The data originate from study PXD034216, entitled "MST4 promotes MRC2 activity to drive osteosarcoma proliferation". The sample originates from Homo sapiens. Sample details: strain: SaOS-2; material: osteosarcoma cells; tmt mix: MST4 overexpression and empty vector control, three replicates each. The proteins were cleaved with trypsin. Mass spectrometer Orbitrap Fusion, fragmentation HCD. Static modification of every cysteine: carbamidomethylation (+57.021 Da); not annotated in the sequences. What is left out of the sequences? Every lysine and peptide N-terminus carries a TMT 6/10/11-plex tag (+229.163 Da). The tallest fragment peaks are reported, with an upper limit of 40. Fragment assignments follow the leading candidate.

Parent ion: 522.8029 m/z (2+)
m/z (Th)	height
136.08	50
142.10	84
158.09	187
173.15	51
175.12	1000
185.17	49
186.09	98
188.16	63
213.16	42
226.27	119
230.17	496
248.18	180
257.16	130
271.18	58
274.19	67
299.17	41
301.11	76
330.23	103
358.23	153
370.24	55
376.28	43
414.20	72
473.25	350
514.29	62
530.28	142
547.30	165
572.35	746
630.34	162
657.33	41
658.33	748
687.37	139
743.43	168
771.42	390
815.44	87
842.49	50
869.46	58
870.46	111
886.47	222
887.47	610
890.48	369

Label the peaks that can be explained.
y1+: 175.12
y2+: 274.19
y5+: 572.35
y6+: 687.37
b1+: 358.23
b2+: 473.25
b3+: 530.28
b4+: 658.33
b5+: 771.42
y1-NH3+: 158.09
y2-NH3+: 257.16
y3-NH3+: 370.24
a1+: 330.23
a4+: 630.34
a5+: 743.43
p-NH3++: 514.29
LV-CO internal: 185.17
GQ internal: 186.09
LV internal: 213.16
GQL internal: 299.17
N(+0.98)GQ internal: 301.11
N(+0.98)GQL internal: 414.20
whole tag: 230.17

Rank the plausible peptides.
QN(+0.98)GQLVR - 99%

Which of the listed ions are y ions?
y1, y2, y5 and y6.

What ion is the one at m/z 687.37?
It is y6+ at m/z 687.37: the last 6 residues (NGQLVR), charge 1+.